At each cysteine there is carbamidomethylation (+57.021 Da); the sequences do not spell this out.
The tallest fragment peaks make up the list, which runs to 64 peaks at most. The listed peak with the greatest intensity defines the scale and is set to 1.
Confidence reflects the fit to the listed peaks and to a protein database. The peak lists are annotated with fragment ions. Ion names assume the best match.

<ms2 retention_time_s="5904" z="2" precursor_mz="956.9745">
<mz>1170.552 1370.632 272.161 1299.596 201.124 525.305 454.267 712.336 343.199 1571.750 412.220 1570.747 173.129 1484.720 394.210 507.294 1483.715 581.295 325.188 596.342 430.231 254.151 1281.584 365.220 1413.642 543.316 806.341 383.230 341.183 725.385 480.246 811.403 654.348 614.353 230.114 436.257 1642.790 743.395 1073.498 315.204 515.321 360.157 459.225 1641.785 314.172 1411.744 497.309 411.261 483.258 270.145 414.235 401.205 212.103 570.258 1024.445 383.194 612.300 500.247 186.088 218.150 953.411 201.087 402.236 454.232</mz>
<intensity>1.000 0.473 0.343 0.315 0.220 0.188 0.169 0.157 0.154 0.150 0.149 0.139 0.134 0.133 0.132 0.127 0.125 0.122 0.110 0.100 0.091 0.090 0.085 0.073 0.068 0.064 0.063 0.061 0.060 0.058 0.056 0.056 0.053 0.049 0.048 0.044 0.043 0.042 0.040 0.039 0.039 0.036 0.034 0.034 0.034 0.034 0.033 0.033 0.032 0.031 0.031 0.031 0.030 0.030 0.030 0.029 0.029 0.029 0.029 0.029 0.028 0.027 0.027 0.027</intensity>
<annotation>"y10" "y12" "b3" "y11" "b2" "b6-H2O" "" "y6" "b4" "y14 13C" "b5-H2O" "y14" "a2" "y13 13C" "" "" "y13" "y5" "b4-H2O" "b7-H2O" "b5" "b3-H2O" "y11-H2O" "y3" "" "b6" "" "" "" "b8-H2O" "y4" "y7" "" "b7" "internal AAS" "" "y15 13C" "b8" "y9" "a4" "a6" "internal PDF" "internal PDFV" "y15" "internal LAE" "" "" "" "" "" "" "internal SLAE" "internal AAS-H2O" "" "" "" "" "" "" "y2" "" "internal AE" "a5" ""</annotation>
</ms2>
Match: SLAASLAEPDFVMTDFAK
Probability correct: 0.99
Modified residues: none; Error: +2.9 ppm; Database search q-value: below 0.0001; Protein: Ubiquitin-like modifier-activating enzyme 1 (Uba1, G3IBG3); Species: Cricetulus griseus; Order not shown by the fragments: S1-L2, D10-F11, A17-K18

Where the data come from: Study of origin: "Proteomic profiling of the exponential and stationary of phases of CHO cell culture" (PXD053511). The sample was obtained from Cricetulus griseus. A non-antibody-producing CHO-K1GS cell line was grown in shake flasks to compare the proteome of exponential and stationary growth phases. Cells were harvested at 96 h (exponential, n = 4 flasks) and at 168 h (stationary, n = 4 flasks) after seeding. The sample: strain: CHO-K1GS (non-antibody producing); material: cell pellet; medium: CD FortiCHO with 4 mM L-glutamine; treatment: cycloheximide before harvest; dose: 100 µg/ml for 5 min; time: 96 h (exponential phase). The digest was prepared with trypsin. For these measurements the instrument was Orbitrap Eclipse and fragmentation was done by HCD.